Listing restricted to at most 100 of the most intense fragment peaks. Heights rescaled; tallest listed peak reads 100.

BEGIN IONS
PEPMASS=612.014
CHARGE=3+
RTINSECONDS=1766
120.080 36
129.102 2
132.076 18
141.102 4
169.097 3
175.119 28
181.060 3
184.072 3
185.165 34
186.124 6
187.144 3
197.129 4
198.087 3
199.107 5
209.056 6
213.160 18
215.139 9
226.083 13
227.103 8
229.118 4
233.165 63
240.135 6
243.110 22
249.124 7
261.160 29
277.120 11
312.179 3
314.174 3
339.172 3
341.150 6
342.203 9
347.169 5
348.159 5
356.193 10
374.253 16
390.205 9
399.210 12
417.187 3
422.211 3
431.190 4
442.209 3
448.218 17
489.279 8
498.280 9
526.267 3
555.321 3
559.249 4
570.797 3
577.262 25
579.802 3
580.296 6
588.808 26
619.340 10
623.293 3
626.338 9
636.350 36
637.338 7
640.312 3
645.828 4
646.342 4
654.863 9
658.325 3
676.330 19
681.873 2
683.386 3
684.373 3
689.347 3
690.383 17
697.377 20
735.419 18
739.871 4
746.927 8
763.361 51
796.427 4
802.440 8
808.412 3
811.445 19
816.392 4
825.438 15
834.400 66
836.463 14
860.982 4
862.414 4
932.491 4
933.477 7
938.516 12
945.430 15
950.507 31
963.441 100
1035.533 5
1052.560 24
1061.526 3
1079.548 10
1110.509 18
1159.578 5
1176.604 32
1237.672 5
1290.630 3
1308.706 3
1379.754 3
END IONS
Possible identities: {"LVEIAAK(+57.02)NLQAQVSHR": "90%"}
Modified residues: carbamidomethylation on K7 | Chemical formula: C79H136N26O24 | Monoisotopic mass: 1833.0221 Da | Intensity explained: 25% | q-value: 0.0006 | Precursor neutral mass: 1833.020 Da | Order taken from the database: none
Ion assignments: y1 = 175.12 | a2 = 185.17 | b2 = 213.16 | y2 = 312.18 | int. EIA = 314.17 | b3 = 342.20 | int. NLQ = 356.19 | y3 = 399.21 | y4 = 498.28 | y10++ = 619.34 | y5 = 626.34 | y11-NH3++ = 646.34 | y11++ = 654.86 | y12-NH3++ = 681.87 | y12++ = 690.38 | y6 = 697.38 | y13++ = 746.93 | y14-H2O++ = 802.44 | y7-NH3 = 808.41 | y14++ = 811.45 | y7 = 825.44 | y15++ = 860.98 | y8 = 938.52 | y9-NH3 = 1035.53 | y9 = 1052.56 | y10 = 1237.67 | y11 = 1308.71 | y12 = 1379.75

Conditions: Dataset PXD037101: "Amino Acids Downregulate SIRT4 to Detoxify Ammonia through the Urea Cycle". The sample comes from Mus musculus. For digestion, trypsin was used. For these measurements the instrument was Orbitrap Fusion Lumos and fragmentation was done by HCD.